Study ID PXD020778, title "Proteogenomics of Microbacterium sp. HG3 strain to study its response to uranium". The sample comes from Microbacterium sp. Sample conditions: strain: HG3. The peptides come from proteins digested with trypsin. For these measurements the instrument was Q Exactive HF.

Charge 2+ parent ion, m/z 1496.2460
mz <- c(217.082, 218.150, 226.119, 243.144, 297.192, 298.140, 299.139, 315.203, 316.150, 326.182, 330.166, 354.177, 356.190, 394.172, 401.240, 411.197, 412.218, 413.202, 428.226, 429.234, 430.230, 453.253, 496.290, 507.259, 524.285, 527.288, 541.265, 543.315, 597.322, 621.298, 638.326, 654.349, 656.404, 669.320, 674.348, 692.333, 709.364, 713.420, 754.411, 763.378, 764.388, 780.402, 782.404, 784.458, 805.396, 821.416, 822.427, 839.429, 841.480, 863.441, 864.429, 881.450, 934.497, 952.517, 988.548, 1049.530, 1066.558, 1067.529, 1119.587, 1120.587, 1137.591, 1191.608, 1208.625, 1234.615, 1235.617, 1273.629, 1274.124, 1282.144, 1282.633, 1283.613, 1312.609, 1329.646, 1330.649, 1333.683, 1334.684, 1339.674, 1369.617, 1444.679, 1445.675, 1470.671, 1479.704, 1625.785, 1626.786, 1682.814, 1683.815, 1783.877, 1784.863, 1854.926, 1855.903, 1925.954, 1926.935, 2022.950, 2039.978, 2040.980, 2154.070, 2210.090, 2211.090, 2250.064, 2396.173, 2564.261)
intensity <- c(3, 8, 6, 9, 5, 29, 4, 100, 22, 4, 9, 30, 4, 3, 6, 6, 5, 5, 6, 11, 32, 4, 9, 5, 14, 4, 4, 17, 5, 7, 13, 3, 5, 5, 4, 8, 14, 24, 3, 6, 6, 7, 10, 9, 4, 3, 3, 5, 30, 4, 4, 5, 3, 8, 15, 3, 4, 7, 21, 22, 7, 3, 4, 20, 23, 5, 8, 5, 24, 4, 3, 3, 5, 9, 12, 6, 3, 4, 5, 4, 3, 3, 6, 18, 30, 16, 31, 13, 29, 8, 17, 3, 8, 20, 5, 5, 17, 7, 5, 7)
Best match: VSELPAGQGLNAATGEYVDMFGAGIIDPAK
Match confidence: near certain, 99%
Lower-ranked matches: none found
Modified residues: none
Chemical formula: C132H207N33O44S
Calculated mass: 2990.4695 Da
Precursor mass error: +2.6 ppm
Share of listed intensity explained: 66%
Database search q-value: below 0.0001
Annotated peaks: 315.203 is y3, 430.230 is y4, 841.480 is y9, 1683.815 is y16 M+1, 354.177 is internal PAGQ, 298.140 is b3-H2O, 713.420 is y7, 1235.617 is y12 M+1, 1120.587 is y11 M+1, 316.150 is b3, 1119.587 is y11, 1234.615 is y12, 1682.814 is y16, 543.315 is y5, 1783.877 is y17, 988.548 is y10, 524.285 is internal PAGQGL, 1334.684 is y13 M+1, 429.234 is b4, 782.404 is b8, 330.166 is internal SEL, 1333.683 is y13, 784.458 is y8, 1274.124 is y26-NH3++ M+1, 952.517 is b10, 218.150 is y2, 2039.978 is y20, 1925.954 is y19, 1137.591 is b12, 764.388 is b8-H2O, 1626.786 is y15 M+1, 401.240 is a4, 411.197 is internal PAGQG, 226.119 is internal PAG, 839.429 is b9, 413.202 is y4-NH3, 2210.090 is y22, 1282.144 is y26++, 656.404 is y6, 297.192 is y3-H2O, 597.322 is b6, 1273.629 is y26-NH3++, 412.218 is y4-H2O, 1208.625 is b13, 1066.558 is b11, 1625.785 is y15, 934.497 is b10-H2O, 1191.608 is b13-NH3, 217.082 is internal SE, 2022.950 is y20-NH3, 654.349 is b7, 821.416 is b9-H2O, 1049.530 is b11-NH3, 1479.704 is y14-NH3, 754.411 is a8